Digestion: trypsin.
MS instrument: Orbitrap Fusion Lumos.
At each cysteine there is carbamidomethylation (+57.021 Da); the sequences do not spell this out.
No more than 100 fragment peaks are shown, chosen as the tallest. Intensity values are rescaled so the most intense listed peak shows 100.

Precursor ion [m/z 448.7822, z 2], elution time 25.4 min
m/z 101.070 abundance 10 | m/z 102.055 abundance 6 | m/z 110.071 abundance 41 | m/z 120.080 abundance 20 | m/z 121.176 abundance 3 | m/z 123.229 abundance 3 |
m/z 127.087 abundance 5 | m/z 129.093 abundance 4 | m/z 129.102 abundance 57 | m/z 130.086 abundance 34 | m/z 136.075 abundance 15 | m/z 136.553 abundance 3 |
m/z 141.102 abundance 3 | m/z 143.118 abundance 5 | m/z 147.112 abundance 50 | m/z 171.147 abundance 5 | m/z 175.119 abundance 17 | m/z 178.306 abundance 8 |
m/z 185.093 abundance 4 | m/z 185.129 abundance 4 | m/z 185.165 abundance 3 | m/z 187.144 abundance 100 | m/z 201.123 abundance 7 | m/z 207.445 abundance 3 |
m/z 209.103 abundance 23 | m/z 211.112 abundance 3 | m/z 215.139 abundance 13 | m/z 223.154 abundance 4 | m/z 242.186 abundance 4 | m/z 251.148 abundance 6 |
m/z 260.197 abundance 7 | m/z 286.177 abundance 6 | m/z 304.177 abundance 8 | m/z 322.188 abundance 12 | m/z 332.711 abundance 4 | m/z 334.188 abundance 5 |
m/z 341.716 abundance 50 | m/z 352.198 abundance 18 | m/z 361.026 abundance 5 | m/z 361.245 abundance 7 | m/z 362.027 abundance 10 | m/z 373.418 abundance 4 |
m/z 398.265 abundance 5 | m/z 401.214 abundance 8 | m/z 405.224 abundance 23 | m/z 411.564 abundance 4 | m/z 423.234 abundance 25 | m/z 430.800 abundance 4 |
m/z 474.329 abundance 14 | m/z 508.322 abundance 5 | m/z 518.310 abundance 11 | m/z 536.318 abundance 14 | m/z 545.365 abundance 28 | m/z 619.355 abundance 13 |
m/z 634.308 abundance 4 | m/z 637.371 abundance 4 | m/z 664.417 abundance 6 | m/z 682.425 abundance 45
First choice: TIHALTLK (confident)
Elemental formula: C41H73N11O11
Error: +0.8 ppm
Matched intensity: 78%
Bond coverage: 6 of 7
Neutral mass: 895.550 Da
Order not shown by the fragments: T1-I2
Matched peaks: 147.112: y1, 260.197: y2, 361.245: y3, 474.329: y4, 545.365: y5, 682.425: y6, 341.716: y6++, 215.139: b2, 352.198: b3, 423.234: b4, 536.318: b5, 637.371: b6, 129.102: y1-H2O, 130.086: y1-NH3, 242.186: y2-H2O, 664.417: y6-H2O, 332.711: y6-H2O++, 334.188: b3-H2O, 405.224: b4-H2O, 518.310: b5-H2O, 619.355: b6-H2O, 187.144: a2, 508.322: a5, 185.129: internal AL, 209.103: internal HA, 223.154: internal IH-CO, 251.148: internal IH, 286.177: internal ALT, 322.188: internal IHA, 110.071: immonium H